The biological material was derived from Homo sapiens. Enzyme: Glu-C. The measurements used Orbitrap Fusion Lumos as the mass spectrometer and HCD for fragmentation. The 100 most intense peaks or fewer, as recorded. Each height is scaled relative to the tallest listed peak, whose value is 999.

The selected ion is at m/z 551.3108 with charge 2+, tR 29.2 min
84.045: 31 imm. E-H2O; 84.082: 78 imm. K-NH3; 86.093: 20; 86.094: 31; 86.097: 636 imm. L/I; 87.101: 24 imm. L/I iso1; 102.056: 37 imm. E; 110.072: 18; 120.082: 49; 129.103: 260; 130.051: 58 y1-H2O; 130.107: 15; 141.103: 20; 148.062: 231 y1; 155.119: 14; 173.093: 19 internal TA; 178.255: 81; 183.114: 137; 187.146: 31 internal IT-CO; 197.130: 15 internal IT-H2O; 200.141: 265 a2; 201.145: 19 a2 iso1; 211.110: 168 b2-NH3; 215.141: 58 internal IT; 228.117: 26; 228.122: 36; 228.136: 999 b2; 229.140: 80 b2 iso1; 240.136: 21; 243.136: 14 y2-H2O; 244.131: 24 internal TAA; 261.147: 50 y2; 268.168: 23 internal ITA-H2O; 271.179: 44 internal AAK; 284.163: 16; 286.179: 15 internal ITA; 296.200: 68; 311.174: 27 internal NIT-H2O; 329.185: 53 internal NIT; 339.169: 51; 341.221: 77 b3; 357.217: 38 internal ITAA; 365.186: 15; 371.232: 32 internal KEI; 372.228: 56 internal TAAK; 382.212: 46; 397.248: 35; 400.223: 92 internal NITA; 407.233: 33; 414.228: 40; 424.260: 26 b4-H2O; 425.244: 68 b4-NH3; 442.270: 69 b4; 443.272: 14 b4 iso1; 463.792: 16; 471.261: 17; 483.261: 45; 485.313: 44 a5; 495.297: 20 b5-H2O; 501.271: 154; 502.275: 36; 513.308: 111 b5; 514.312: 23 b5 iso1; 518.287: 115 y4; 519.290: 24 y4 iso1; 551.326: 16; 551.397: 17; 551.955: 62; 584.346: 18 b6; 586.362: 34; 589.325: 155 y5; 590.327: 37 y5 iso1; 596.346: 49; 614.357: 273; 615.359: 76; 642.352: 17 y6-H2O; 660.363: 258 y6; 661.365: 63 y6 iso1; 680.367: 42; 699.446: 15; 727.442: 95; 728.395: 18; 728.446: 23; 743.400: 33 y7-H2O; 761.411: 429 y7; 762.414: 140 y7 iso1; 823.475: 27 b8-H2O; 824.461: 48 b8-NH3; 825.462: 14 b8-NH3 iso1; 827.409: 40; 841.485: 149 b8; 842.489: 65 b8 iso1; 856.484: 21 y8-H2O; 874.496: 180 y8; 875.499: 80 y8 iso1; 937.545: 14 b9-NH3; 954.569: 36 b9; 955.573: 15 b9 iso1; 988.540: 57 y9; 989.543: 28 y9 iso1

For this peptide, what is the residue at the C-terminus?
It is glutamate (E).

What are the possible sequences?
LNITAAKEIE
How sure: very strong, 99%